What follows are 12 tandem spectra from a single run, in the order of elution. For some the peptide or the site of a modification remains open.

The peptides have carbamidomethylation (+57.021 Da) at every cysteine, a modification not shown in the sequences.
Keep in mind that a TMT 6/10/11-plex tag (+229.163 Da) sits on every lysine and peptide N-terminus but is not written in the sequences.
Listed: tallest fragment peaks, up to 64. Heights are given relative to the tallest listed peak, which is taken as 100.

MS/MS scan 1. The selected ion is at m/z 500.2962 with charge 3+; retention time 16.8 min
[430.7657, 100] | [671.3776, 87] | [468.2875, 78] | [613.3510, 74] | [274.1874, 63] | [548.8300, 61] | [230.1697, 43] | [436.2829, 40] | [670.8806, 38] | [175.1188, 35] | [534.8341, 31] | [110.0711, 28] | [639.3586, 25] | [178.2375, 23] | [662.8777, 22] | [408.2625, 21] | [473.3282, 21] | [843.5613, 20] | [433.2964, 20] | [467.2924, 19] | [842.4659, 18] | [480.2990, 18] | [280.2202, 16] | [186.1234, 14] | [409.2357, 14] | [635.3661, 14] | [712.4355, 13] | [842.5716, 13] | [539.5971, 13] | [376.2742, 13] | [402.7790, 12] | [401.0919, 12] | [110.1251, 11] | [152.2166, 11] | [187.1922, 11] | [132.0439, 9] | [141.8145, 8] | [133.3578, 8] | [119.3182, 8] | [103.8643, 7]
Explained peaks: 175.1188: y1 +R; 274.1874: y2 +V; 639.3586: y5 +VHE; 430.7657: b4++; 480.2990: b5++ +V; 548.8300: b6++ +H; 613.3510: b7++ +E; 110.0711: immonium H; 230.1697: whole tag
Peptide candidates:
  KASDVHEVR: 80%

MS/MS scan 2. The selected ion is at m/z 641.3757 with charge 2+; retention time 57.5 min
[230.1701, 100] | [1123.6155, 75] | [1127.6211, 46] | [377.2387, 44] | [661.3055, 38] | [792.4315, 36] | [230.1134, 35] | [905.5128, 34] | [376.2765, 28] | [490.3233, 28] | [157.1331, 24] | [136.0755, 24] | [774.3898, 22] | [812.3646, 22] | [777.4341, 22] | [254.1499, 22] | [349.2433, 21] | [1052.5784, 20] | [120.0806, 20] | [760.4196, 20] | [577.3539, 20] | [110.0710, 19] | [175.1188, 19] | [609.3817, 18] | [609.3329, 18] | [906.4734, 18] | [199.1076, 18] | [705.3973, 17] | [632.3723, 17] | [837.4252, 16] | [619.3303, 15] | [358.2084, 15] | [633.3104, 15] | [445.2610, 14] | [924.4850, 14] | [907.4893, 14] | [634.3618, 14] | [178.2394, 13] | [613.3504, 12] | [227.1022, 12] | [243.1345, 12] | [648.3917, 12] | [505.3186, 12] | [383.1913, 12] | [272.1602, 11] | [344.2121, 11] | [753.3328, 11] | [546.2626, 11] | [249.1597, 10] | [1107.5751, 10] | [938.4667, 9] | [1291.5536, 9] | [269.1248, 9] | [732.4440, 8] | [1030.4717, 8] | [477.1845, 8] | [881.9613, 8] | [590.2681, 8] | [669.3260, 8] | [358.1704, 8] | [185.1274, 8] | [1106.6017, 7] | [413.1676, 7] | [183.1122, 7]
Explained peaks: 376.2765: y1 +K; 505.3186: y2 +E; 634.3618: y3 +E; 705.3973: y4 +A; 445.2610: y6++ +LA; 577.3539: b3 +YLA; 648.3917: b4 +A; 777.4341: b5 +E; 906.4734: b6 +E; 632.3723: parent-H2O++; 136.0755: immonium Y; 230.1701: whole tag
Peptide candidates:
  YLAAEEK: 65%

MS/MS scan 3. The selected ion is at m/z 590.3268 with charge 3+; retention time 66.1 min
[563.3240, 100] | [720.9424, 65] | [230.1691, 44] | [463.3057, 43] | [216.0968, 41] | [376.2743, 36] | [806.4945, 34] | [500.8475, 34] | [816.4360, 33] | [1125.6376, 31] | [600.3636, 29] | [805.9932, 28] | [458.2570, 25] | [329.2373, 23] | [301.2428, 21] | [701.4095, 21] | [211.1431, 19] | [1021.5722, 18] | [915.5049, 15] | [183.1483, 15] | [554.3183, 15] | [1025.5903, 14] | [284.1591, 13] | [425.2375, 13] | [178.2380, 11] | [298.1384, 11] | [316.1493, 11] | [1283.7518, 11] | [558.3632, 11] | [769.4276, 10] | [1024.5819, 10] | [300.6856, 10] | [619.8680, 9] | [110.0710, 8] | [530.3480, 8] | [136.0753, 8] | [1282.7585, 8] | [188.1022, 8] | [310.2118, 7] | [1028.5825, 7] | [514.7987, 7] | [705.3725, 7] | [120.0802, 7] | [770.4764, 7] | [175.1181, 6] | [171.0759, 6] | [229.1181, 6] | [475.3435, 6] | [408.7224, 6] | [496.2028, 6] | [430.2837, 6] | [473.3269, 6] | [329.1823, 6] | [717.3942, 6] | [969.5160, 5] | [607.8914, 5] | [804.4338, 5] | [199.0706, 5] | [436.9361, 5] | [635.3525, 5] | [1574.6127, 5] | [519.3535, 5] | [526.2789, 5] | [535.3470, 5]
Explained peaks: none
Peptide candidates: unassigned

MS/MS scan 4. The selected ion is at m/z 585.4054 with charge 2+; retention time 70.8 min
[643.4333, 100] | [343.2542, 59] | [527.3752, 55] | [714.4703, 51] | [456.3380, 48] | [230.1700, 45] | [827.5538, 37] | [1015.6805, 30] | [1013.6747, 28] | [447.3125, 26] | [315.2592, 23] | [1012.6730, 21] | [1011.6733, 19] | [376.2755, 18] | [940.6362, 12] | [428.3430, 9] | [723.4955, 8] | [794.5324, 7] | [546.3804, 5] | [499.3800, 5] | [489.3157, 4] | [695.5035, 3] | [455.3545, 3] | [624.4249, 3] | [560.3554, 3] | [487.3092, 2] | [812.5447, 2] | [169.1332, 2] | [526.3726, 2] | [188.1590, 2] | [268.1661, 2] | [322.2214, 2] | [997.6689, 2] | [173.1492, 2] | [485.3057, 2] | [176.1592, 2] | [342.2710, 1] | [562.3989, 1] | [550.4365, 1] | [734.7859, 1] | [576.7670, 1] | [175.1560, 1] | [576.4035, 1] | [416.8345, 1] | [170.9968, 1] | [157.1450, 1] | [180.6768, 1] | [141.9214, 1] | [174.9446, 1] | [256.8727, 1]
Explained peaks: 376.2755: y1 +K; 447.3125: y2 +A; 546.3804: y3 +V; 643.4333: y4 +P; 322.2214: y4++; 714.4703: y5 +A; 827.5538: y6 +I; 343.2542: b1 +L; 456.3380: b2 +I; 527.3752: b3 +A; 624.4249: b4 +P; 723.4955: b5 +V; 794.5324: b6 +A; 315.2592: a1; 428.3430: a2; 499.3800: a3; 695.5035: a5; 576.4035: parent-H2O++; 268.1661: internal APV; 230.1700: whole tag
Peptide candidates:
  LIAPVAK: 90%

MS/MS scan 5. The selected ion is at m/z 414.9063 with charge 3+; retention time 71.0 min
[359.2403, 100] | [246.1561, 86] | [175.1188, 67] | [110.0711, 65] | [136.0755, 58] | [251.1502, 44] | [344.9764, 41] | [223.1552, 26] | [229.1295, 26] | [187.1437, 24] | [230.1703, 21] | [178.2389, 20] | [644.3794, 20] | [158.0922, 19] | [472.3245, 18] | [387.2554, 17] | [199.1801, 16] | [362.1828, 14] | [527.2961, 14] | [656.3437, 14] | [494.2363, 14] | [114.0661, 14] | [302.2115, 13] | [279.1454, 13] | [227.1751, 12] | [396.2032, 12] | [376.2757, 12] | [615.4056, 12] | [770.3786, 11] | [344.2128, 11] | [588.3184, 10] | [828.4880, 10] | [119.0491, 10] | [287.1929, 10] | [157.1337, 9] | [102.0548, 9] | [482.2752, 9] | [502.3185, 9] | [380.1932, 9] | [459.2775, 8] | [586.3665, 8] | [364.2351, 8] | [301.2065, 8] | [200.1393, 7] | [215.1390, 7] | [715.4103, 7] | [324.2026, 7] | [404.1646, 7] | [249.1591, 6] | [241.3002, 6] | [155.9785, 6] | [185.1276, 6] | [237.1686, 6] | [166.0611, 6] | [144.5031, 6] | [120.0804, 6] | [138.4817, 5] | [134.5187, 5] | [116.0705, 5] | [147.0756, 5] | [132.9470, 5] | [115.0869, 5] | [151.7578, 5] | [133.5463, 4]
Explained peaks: none
Peptide candidates: not identified

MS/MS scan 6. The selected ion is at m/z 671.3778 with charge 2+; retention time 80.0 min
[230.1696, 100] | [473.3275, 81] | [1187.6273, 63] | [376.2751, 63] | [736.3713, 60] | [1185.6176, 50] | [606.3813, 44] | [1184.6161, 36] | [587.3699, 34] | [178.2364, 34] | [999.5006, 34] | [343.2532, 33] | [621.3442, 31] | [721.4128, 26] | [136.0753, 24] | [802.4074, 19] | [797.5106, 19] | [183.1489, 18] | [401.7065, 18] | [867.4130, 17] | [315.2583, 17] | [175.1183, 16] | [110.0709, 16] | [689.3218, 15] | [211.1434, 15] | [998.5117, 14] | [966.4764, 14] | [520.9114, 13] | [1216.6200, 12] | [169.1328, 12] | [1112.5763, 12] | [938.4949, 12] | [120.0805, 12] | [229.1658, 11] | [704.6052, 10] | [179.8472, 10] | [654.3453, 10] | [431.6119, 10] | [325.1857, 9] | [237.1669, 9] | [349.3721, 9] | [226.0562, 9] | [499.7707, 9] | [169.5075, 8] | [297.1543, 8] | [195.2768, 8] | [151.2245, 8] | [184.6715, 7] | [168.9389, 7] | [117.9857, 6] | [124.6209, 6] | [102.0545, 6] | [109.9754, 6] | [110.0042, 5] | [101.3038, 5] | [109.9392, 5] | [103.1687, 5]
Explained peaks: none
Peptide candidates: unknown

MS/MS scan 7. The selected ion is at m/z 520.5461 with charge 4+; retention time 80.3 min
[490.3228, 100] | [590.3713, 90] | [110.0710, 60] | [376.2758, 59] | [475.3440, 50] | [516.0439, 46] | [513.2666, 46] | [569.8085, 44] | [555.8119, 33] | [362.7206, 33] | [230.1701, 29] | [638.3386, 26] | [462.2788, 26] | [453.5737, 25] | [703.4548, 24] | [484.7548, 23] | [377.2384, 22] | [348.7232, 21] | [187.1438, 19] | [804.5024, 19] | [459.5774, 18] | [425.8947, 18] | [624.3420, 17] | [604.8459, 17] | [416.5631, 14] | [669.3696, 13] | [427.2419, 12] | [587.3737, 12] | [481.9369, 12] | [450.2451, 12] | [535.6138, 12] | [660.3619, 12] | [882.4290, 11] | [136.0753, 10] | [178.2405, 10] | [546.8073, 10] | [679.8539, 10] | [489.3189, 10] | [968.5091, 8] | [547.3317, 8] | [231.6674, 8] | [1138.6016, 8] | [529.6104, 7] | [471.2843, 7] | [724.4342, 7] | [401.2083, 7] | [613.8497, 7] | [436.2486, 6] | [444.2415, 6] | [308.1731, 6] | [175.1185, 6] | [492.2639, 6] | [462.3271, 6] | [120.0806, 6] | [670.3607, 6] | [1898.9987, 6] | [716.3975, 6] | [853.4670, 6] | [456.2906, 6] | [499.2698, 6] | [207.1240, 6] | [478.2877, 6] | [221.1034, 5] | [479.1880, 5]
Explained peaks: none
Peptide candidates: none found

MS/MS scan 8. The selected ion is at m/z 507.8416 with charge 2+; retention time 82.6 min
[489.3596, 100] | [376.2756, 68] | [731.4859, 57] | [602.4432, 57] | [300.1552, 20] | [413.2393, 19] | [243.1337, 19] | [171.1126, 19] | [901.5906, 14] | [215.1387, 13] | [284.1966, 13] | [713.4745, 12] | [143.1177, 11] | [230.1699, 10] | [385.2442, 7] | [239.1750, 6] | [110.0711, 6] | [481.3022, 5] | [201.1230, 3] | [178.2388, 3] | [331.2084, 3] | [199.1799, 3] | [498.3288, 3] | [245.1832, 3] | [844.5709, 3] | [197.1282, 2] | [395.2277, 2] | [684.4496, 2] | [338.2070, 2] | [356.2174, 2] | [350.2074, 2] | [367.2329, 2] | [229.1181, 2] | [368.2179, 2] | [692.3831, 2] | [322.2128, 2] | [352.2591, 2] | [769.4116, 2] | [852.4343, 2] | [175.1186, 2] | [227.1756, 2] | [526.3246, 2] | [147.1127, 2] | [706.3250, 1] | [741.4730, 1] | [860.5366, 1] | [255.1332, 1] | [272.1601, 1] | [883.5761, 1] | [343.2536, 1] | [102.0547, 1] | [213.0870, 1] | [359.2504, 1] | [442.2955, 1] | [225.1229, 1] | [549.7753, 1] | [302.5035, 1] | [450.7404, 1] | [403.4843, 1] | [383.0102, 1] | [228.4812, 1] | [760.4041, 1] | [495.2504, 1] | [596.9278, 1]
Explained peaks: none
Peptide candidates: none found

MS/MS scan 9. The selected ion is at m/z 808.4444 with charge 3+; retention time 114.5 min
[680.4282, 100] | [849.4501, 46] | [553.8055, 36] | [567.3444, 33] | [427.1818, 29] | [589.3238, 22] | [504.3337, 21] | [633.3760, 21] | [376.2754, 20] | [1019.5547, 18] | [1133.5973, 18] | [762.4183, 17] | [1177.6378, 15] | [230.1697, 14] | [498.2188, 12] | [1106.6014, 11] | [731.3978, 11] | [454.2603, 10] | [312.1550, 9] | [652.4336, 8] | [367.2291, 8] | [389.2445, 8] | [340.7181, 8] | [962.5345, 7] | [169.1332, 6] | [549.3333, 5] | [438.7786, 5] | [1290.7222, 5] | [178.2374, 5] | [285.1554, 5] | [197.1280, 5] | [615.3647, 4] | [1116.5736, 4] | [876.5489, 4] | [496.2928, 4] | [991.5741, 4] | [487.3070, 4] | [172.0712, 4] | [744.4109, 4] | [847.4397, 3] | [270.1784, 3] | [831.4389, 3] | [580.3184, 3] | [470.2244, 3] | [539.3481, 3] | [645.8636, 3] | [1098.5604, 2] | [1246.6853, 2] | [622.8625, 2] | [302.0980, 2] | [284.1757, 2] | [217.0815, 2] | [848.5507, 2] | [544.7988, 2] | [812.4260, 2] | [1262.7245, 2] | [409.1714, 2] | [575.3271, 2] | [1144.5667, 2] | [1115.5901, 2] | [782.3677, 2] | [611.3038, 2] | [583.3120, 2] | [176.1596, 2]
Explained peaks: none
Peptide candidates: unidentified

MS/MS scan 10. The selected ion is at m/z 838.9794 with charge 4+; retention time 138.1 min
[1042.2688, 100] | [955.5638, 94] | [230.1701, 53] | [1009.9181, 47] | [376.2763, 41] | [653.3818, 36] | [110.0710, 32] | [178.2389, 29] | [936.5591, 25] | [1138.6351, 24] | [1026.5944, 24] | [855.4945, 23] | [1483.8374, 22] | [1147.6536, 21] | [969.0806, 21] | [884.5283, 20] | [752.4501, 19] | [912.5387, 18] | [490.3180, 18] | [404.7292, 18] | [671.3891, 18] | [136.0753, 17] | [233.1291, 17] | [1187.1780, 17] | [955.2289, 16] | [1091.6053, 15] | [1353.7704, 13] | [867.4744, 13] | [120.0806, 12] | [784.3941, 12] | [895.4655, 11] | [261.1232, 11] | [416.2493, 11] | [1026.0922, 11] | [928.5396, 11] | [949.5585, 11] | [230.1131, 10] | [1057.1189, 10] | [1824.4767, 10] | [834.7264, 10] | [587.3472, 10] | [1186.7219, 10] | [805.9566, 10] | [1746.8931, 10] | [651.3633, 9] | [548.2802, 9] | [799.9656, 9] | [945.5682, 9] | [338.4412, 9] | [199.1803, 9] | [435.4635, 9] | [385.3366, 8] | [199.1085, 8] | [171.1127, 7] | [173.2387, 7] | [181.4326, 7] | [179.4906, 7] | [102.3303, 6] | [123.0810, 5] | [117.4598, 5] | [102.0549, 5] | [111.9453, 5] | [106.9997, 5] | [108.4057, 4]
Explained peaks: none
Peptide candidates: no reliable match

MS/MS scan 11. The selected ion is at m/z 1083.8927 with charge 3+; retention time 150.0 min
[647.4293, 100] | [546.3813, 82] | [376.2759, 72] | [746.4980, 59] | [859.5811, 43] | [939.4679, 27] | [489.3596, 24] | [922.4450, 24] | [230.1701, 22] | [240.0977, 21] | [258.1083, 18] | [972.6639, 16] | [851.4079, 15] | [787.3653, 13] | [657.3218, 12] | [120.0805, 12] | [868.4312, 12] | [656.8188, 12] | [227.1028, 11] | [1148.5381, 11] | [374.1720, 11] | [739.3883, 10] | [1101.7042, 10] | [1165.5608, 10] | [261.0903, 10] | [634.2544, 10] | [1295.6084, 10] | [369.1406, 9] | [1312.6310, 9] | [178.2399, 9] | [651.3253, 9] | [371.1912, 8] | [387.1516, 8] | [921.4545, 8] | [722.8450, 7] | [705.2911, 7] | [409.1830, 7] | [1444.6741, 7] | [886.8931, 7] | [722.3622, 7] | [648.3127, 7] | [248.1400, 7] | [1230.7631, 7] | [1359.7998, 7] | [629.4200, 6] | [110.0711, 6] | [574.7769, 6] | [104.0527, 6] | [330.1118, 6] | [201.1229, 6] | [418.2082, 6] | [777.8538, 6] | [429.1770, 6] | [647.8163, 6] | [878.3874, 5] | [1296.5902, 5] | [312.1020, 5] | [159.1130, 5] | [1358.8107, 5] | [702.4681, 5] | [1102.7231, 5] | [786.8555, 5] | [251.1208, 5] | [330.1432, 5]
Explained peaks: none
Peptide candidates: unassigned

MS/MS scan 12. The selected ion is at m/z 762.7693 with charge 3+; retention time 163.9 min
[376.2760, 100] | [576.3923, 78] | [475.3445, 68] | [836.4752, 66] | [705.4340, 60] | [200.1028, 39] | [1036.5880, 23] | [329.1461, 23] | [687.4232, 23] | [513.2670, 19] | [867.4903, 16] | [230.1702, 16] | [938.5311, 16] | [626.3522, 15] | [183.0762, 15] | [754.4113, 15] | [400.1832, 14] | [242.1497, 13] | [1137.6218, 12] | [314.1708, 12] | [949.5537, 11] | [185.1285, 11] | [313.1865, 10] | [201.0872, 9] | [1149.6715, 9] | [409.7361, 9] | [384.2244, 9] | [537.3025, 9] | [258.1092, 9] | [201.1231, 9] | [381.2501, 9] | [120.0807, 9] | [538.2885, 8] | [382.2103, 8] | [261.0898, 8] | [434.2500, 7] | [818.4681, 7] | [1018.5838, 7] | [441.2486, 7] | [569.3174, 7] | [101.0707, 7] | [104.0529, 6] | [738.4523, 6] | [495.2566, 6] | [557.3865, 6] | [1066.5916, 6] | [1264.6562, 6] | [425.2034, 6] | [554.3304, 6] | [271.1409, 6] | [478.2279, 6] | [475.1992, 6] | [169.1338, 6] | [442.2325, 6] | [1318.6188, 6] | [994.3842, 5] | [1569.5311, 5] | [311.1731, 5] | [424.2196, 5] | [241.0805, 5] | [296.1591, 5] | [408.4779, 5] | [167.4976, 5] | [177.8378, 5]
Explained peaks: none
Peptide candidates: no peptide assigned

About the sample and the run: The sample is from Felis catus. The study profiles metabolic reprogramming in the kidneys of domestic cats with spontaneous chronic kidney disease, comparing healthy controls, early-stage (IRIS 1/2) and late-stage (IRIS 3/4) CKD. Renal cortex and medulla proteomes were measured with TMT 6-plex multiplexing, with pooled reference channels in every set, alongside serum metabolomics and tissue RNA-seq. Sample details: material: kidney medulla. The protein sample was treated with trypsin for digestion. What were the spectra measured on? Orbitrap Fusion Lumos.